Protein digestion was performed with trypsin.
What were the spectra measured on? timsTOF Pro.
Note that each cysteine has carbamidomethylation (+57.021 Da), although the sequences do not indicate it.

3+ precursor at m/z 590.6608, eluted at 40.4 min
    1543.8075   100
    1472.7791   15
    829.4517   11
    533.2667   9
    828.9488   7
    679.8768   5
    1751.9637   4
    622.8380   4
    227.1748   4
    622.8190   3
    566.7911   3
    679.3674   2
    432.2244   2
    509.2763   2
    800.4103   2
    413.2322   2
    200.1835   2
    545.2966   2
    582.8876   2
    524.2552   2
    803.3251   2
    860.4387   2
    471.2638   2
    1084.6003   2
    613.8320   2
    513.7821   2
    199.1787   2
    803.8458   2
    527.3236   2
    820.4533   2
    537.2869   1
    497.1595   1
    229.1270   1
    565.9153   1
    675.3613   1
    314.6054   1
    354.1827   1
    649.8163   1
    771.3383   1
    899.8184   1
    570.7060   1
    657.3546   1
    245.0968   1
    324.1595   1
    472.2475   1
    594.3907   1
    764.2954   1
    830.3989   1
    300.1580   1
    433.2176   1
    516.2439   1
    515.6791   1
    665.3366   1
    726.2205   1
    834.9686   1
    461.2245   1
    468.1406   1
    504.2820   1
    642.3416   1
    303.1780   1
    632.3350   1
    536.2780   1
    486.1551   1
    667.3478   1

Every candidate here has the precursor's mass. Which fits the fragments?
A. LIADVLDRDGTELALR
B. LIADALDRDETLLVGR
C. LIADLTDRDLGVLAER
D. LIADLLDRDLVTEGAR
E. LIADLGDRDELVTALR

Which one? D, LIADLLDRDLVTEGAR.

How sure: 0.99
Peak annotations: 199.18 = a2, 227.17 = b2, 229.13 = y2-NH3, 303.18 = y3, 413.23 = b4, 432.22 = y4, 504.28 = b9-H2O++, 516.24 = y5-NH3, 533.27 = y5, 613.83 = y11-H2O++, 622.84 = y11++, 632.34 = y6, 679.37 = y12++, 828.95 = y15++, 829.45 = y15++ isotope, 860.44 = y8, 1472.78 = y13, 1543.81 = y14